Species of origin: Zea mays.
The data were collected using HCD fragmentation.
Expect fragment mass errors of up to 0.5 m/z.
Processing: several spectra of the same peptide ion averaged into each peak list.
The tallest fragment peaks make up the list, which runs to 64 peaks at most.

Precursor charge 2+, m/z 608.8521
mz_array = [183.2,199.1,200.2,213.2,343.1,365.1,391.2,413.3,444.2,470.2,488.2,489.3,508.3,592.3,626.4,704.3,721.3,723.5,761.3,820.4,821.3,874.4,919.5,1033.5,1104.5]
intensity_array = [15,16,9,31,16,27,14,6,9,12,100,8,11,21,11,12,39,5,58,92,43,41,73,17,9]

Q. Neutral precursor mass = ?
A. It is 1215.690 Da, since (m/z − 1.00728) × 2 gives that value.

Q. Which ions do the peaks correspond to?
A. 365.1 y3 | 592.3 y5 | 704.3 y6-NH3 | 721.3 y6 | 820.4 y7 | 821.3 y7 iso1 | 919.5 y8

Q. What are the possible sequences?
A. LAIVVENLSMK (firm, 99%)